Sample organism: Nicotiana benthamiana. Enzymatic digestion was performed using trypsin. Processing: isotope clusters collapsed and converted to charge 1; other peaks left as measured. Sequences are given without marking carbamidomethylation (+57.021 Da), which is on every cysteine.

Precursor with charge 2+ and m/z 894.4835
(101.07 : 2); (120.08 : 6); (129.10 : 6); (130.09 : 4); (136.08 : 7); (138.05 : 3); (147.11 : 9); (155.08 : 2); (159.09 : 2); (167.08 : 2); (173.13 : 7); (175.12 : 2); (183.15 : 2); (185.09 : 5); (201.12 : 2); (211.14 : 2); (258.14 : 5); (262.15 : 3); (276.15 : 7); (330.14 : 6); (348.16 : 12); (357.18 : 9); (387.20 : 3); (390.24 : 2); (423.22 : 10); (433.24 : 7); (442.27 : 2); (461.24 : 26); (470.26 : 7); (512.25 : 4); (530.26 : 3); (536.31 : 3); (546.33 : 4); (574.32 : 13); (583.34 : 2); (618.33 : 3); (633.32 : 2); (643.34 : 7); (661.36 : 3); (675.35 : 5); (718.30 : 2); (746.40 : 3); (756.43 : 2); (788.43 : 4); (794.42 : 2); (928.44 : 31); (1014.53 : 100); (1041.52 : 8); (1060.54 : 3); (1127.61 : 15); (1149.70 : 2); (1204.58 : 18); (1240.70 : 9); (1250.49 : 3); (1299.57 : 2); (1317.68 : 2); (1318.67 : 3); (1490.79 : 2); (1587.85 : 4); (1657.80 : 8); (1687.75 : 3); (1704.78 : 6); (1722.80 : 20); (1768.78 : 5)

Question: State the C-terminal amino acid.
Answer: Residue: lysine (K).

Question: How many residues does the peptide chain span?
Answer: 16 residues in total.

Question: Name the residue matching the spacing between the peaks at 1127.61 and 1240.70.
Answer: With a residue mass of 113.08, leucine or isoleucine (L/I) matches the gap of 113.09.

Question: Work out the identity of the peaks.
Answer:
ion	m/z
y_1 +K	147.11
y_5	618.33
y_6 +G	675.35
y_7 +L	788.43
y_9 +PE	1014.53
y_10 +I	1127.61
y_11 +L	1240.70
y_13 +SY	1490.79
y_14 +P	1587.85
y_14++	794.42
b_2 +SI	201.12
b_6	661.36
y_1-H2O	129.10
y_1-NH3	130.09
b_5-H2O	530.26
b_6-H2O	643.34
b_7-H2O	756.43
a_2	173.13
internal PSY-H2O	330.14
internal PSY	348.16
internal YLI	390.24
internal IPSY	461.24
internal PSYLI	574.32
immonium Y	136.08

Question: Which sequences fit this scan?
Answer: SIPSYLIPELGPCTLK (confidence 98%)

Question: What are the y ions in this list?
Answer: y1, y5, y6, y7, y9, y10, y11, y13 and y14.

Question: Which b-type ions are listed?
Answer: b2 and b6.

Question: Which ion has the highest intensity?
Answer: That peak, m/z 1014.53, is y_9: the last 9 residues (PELGPCTLK), charge 1+.

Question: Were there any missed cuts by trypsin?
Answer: There are none.